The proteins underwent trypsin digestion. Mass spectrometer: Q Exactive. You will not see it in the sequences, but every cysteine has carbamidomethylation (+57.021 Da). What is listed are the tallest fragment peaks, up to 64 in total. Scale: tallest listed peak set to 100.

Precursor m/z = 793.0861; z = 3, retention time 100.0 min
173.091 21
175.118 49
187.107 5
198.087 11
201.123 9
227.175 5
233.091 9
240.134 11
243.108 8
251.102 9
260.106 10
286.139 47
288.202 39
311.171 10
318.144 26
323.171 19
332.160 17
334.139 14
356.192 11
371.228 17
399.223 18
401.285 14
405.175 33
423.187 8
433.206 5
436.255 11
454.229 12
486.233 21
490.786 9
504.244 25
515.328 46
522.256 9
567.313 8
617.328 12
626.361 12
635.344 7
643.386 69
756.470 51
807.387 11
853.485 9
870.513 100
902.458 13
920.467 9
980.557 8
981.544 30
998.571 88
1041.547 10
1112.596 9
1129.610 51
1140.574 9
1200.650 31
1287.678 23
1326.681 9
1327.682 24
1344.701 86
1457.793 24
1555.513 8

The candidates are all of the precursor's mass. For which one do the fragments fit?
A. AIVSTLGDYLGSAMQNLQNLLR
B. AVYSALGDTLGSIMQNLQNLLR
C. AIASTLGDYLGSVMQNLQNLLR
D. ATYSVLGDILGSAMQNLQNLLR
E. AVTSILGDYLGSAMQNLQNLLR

D

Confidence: very high, 99%
What each peak is: y1+ = 175.12, y2+ = 288.20, y3+ = 401.29, y4+ = 515.33, y5+ = 643.39, y6+ = 756.47, y7+ = 870.51, y8+ = 998.57, y9+ = 1129.61, y10+ = 1200.65, y11+ = 1287.68, y12+ = 1344.70, y13+ = 1457.79, b2+ = 173.09, b4+ = 423.19, b5+ = 522.26, b6+ = 635.34, b8+ = 807.39, b9+ = 920.47, y5-NH3+ = 626.36, y7-NH3+ = 853.49, y8-NH3+ = 981.54, y12-H2O+ = 1326.68, y12-NH3+ = 1327.68, b3-H2O+ = 318.14, b4-H2O+ = 405.18, b5-H2O+ = 504.24, b6-H2O+ = 617.33, b9-H2O+ = 902.46, int(SV) = 187.11, int(IL) = 227.18, int(YS-H2O) = 233.09, int(QN) = 243.11, int(YS) = 251.10, int(MQ) = 260.11, int(LGD) = 286.14, int(QNL) = 356.19, int(ILGS) = 371.23, int(LGDI) = 399.22